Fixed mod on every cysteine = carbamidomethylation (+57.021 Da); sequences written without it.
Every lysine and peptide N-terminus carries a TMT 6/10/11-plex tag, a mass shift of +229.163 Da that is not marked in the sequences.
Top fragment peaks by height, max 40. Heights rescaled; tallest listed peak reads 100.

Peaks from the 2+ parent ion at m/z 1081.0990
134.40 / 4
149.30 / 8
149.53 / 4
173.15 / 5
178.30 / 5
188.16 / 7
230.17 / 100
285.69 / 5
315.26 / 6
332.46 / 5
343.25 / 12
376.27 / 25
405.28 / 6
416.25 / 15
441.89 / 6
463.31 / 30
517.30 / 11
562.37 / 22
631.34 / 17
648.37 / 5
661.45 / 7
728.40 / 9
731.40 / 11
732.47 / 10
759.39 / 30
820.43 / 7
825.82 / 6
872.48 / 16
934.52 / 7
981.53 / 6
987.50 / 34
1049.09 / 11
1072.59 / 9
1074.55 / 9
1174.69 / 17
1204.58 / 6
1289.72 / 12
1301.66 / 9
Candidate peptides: {"WTNQLN[+0.9840]SLNQAVVSK": 0.90}
Modified residues: deamidation on N6 | Mass error: -5.1 ppm | Matched intensity: 75% | Protein: COP9 signalosome complex subunit 2 (COPS2, P61201) | Position in protein: 427-441 | Species: Homo sapiens
Peak identities:
134.40 / 4 unassigned
149.30 / 8 unassigned
149.53 / 4 unassigned
173.15 / 5 unassigned
178.30 / 5 unassigned
188.16 / 7 unassigned
230.17 / 100 cleaved tag
285.69 / 5 unassigned
315.26 / 6 unassigned
332.46 / 5 unassigned
343.25 / 12 unassigned
376.27 / 25 y1
405.28 / 6 unassigned
416.25 / 15 b1
441.89 / 6 unassigned
463.31 / 30 y2
517.30 / 11 b2
562.37 / 22 y3
631.34 / 17 b3
648.37 / 5 unassigned
661.45 / 7 y4
728.40 / 9 unassigned
731.40 / 11 a4
732.47 / 10 y5
759.39 / 30 b4
820.43 / 7 unassigned
825.82 / 6 unassigned
872.48 / 16 b5
934.52 / 7 unassigned
981.53 / 6 unassigned
987.50 / 34 b6
1049.09 / 11 unassigned
1072.59 / 9 precursor-NH3++
1074.55 / 9 b7
1174.69 / 17 y9
1204.58 / 6 unassigned
1289.72 / 12 y10
1301.66 / 9 b9

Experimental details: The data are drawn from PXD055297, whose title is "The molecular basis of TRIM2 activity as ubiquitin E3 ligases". Organisms in this study: Homo sapiens and Mus musculus. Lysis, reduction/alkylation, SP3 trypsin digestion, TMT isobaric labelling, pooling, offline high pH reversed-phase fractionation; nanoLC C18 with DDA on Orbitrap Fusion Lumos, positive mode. Experimental condition: method: TMT isobaric labelling, high pH reversed-phase fractionation, nanoLC-MS/MS DDA; fraction: fraction 3. The protease used was trypsin. Fragmentation was done with HCD.